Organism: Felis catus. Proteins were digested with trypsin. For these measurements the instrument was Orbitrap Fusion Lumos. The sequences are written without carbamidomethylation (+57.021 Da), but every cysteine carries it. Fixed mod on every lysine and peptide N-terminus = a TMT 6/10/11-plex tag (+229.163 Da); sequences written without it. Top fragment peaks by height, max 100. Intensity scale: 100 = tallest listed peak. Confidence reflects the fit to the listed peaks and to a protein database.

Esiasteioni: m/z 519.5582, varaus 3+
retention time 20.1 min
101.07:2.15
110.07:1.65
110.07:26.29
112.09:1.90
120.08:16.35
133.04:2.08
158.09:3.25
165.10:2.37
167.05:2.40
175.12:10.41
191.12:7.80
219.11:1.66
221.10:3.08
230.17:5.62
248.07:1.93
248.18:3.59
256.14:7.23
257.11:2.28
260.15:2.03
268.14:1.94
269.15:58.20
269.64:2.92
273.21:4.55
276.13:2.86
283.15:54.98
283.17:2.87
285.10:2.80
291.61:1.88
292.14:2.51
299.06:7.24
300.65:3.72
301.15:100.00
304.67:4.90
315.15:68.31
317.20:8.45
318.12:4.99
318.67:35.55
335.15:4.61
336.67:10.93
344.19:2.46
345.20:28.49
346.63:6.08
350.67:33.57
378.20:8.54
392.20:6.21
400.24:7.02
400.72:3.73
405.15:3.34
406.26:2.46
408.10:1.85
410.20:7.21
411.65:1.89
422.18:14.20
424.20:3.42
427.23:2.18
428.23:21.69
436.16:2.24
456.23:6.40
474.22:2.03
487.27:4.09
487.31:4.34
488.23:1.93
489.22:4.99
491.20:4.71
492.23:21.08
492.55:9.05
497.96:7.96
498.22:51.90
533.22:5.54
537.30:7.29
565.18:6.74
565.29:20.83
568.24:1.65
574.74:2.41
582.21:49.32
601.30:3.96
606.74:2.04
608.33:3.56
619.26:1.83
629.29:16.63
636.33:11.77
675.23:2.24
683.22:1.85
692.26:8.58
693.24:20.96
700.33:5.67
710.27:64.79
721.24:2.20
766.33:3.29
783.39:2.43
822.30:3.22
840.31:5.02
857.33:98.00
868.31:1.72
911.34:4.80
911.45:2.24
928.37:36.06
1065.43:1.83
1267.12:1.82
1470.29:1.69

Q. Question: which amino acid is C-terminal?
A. Residue: arginine (R).

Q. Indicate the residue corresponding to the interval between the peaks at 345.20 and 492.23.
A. Between the peaks lies a gap of 147.03, matching methionine (M) with oxidation, for which the residue mass is 147.04.

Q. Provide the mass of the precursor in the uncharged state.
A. 1555.653 Da, which is the difference m/z − 1.00728 multiplied by 3.

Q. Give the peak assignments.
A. Q immonium at 101.07 | H immonium at 110.07 | R-NH3 immonium at 112.09 | F immonium at 120.08 | C(cam) immonium at 133.04 | y1-NH3+ at 158.09 | y1+ at 175.12 | internal AF-CO at 191.12 | internal AF at 219.11 | intact tag at 230.17 | internal CS at 248.07 | internal M[Oxidation]H-CO at 257.11 | internal FQ at 276.13 | internal M[Oxidation]H at 285.10 | y4++ at 291.61 | b3++ at 315.15 | a1+ at 317.20 | y2-NH3+ at 318.12 | y2+ at 335.15 | b1+ at 345.20 | y5-H2O++ at 346.63 | b4++ at 350.67 | y3-NH3+ at 405.15 | internal CSC at 408.10 | y3+ at 422.18 | b5++ at 424.20 | b2-CH4SO+ at 428.23 | internal FQC at 436.16 | b2-H2O+ at 474.22 | b6++ at 488.23 | b2+ at 492.23 | parent-CH4SO+++ at 498.22 | y8++ at 533.22 | y4-NH3+ at 565.18 | b3-CH4SO+ at 565.29 | b7++ at 568.24 | y9-CH4SO++ at 574.74 | y4+ at 582.21 | a3+ at 601.30 | y9++ at 606.74 | b3+ at 629.29 | b4-CH4SO+ at 636.33 | y5-H2O+ at 692.26 | y5-NH3+ at 693.24 | b4+ at 700.33 | y5+ at 710.27 | b5-CH4SO+ at 783.39 | y6-NH3+ at 840.31 | y6+ at 857.33 | y7-NH3+ at 911.34 | y7+ at 928.37 | y8+ at 1065.43

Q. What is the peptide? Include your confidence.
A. DM[Oxidation]HAFQCSCR
How sure: near certain, 99%
Also possible: none

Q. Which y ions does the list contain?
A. y1, y2, y3, y4, y5, y6, y7, y8 and y9.

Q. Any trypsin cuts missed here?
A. Missed cleavages: none.

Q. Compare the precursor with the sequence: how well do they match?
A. The m/z should be 519.5584 in theory, so the error is -0.3 ppm.

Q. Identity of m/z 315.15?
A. It is b3++ at m/z 315.15: the first 3 residues (DMH), charge 2+.